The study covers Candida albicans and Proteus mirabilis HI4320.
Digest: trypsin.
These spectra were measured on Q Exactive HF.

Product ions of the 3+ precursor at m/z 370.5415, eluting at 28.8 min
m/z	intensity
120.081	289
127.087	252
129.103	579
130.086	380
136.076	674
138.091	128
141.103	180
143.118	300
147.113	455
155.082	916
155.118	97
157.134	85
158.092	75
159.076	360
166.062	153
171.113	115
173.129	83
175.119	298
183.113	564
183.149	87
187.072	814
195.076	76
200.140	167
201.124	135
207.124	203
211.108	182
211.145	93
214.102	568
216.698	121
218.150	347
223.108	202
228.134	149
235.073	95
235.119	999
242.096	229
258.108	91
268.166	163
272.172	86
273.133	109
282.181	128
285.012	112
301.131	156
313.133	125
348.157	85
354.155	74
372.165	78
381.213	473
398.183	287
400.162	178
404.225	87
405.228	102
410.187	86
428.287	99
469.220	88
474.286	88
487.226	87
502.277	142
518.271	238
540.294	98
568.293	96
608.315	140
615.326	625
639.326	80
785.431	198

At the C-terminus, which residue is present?
Lysine (K)

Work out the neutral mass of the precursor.
From (m/z − 1.00728) × 3 we get 1108.603 Da.

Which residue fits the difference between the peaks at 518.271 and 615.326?
The separation is 97.055, consistent with proline (P) at residue mass 97.053.

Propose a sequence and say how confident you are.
{"INPGLPHYAK": "high, 99%"}

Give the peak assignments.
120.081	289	?
127.087	252	?
129.103	579	y1-H2O
130.086	380	y1-NH3
136.076	674	imm(Y)
138.091	128	?
141.103	180	?
143.118	300	?
147.113	455	y1
155.082	916	?
155.118	97	?
157.134	85	?
158.092	75	?
159.076	360	?
166.062	153	?
171.113	115	?
173.129	83	?
175.119	298	?
183.113	564	?
183.149	87	?
187.072	814	?
195.076	76	?
200.140	167	a2
201.124	135	y2-NH3
207.124	203	?
211.108	182	b2-NH3
211.145	93	?
214.102	568	?
216.698	121	?
218.150	347	y2
223.108	202	?
228.134	149	b2
235.073	95	?
235.119	999	?
242.096	229	?
258.108	91	?
268.166	163	int(PGL)
272.172	86	?
273.133	109	?
282.181	128	?
285.012	112	?
301.131	156	?
313.133	125	?
348.157	85	?
354.155	74	?
372.165	78	int(HYA)
381.213	473	y3
398.183	287	int(PHY)
400.162	178	?
404.225	87	?
405.228	102	?
410.187	86	?
428.287	99	?
469.220	88	int(PHYA)
474.286	88	?
487.226	87	?
502.277	142	int(PGLPH)
518.271	238	y4
540.294	98	?
568.293	96	?
608.315	140	?
615.326	625	y5
639.326	80	?
785.431	198	y7

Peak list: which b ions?
b2.

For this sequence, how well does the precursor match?
Theoretical m/z = 370.5416, thus error = -0.2 ppm.

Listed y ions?
y1, y2, y3, y4, y5 and y7.

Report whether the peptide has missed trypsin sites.
Missed sites: 0.